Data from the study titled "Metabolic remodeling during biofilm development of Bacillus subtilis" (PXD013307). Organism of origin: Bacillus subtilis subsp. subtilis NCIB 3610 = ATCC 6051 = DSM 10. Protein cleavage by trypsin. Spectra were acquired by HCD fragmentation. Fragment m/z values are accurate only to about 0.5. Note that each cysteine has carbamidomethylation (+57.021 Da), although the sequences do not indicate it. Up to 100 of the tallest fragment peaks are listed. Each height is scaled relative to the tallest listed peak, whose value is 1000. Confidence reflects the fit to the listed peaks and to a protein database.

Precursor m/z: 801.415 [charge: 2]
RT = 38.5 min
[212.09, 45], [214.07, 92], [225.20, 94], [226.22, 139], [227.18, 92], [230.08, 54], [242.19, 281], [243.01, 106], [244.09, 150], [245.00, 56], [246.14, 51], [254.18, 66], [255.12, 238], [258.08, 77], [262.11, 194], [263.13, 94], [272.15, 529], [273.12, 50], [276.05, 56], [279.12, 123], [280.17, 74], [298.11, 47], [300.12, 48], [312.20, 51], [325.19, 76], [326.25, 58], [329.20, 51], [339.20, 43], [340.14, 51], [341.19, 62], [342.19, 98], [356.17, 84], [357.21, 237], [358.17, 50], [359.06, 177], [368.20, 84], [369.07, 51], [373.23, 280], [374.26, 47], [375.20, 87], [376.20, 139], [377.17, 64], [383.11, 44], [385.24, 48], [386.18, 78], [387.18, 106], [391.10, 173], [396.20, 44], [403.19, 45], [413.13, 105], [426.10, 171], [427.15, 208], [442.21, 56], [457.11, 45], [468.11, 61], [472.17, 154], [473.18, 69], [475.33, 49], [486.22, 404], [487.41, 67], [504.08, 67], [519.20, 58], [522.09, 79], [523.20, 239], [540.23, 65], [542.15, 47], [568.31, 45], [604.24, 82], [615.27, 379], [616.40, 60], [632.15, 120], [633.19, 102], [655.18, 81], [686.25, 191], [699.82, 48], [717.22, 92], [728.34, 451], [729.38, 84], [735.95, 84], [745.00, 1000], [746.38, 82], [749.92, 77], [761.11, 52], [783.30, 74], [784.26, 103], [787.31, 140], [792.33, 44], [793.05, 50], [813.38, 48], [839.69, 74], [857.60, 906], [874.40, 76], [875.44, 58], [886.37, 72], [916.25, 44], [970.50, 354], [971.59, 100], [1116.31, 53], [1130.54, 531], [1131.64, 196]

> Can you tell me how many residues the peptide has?
Its length is 13 residues.

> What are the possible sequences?
IKDDCIELELTPR (prob. 90%) or IKDDCLELELTPR (prob. 5%)

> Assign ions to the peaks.
a2 214.07, b2-NH3 225.20, b2 242.19, y2-H2O 254.18, y2-NH3 255.12, y2 272.15, a3 329.20, b3-H2O 339.20, b3-NH3 340.14, y3-NH3 356.17, b3 357.21, b3 iso1 358.17, y3 373.23, y3 iso1 374.26, b4 472.17, y4 486.22, y4 iso1 487.41, a5 604.24, y5 615.27, y5 iso1 616.40, b5 632.15, y6 728.34, y6 iso1 729.38, y12++ 745.00, y7 857.60, b7 874.40, y8 970.50, y8 iso1 971.59, y9 1130.54, y9 iso1 1131.64

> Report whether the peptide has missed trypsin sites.
1 left uncut: after K2.

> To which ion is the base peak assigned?
The signal at m/z 745.00 corresponds to y12++, namely the last 12 residues (KDDCIELELTPR), charge 2+.